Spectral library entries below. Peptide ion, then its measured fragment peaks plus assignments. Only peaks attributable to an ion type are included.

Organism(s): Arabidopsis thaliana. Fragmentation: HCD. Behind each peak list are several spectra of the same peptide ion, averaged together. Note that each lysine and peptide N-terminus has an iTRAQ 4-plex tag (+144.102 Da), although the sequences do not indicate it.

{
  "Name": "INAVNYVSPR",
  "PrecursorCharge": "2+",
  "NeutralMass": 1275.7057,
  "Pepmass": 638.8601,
  "msms": {"136.076": [39.7, "immonium Y"],"145.107": [100.0, "whole tag"],"158.093": [26.3, "y1-NH3"],"175.119": [43.0, "y1"],"186.087": [9.9, "NA internal"],"214.119": [14.7, "VN internal"],"230.197": [11.9, "a1"],"250.119": [24.0, "NY-CO internal"],"255.145": [67.7, "y2-NH3"],"258.194": [20.0, "b1"],"272.172": [34.5, "y2"],"278.114": [18.5, "NY internal"],"285.156": [24.5, "NAV internal"],"342.177": [24.6, "y3-NH3"],"359.204": [21.3, "y3"],"372.237": [50.2, "b2"],"377.183": [26.1, "VNY internal"],"399.199": [8.7, "NAVN internal"],"415.280": [23.3, "a3"],"443.274": [79.5, "b3"],"448.223": [6.6, "AVNY internal"],"458.274": [11.4, "y4"],"542.344": [20.8, "b4"],"621.338": [17.9, "y5"],"656.386": [36.8, "b5"],"718.353": [10.1, "y6-NH3"],"735.379": [34.6, "y6"],"819.449": [8.8, "b6"],"834.448": [23.7, "y7"],"905.486": [23.1, "y8"],"1002.503": [10.2, "y9-NH3"],"1019.527": [55.6, "y9"]}
}
ID confidence: 0.99